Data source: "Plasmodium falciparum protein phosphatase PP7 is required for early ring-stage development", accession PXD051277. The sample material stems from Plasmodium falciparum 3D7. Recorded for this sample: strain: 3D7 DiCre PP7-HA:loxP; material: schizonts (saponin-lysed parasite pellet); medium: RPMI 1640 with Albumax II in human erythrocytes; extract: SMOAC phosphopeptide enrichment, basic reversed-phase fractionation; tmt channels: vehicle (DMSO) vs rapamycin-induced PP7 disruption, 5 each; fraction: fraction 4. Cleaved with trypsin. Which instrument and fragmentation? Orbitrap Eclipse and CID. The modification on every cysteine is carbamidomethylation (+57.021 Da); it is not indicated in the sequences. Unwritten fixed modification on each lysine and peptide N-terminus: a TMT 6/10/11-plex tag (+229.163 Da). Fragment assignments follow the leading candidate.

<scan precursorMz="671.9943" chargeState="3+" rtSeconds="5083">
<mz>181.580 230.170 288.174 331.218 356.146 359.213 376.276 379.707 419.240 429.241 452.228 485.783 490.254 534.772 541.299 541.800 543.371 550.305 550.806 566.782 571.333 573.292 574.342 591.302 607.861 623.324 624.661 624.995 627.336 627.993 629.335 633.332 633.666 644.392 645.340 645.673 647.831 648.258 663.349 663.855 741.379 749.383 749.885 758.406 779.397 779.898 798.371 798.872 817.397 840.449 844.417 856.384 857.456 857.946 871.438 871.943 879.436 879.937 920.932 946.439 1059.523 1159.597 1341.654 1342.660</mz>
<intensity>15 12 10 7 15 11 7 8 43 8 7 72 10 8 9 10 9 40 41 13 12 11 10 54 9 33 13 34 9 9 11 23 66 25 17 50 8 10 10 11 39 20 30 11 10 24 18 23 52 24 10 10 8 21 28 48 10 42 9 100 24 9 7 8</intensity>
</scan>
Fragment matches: intact tag = 230.170, y4++ = 288.174, a1 = 331.218, internal PEE = 356.146, b1 = 359.213, y6-H3PO4++ = 379.707, y3 = 419.240, y7-H3PO4++ = 429.241, y8-H3PO4++ = 485.783, b2 = 490.254, y8++ = 534.772, y9-H3PO4++ = 550.305, y9-H3PO4++ 13C = 550.806, b3-H2O = 573.292, b3 = 591.302, y11-H3PO4++ = 663.349, y11-H3PO4++ 13C = 663.855, b11-H3PO4++ = 749.383, b11-H3PO4++ 13C = 749.885, y6-H3PO4 = 758.406, y13-H3PO4++ = 779.397, b11++ = 798.371, b11++ 13C = 798.872, b5 = 817.397, y6 = 856.384, b13-H3PO4++ = 871.438, b13-H3PO4++ 13C = 871.943, b6 = 946.439, b7 = 1059.523, b10-H3PO4 = 1341.654, b10-H3PO4 13C = 1342.660
Match: EMTPEEIVNS(ph)RPFR
How sure: confident
PTMs: phosphorylation on S10 | Calculated monoisotopic mass: 2012.9594 Da | Matched intensity: 56% | Backbone bonds with an ion: 9 of 13 | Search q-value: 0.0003 | Order not shown by the fragments: P4-E5, N9-S10, P12-R14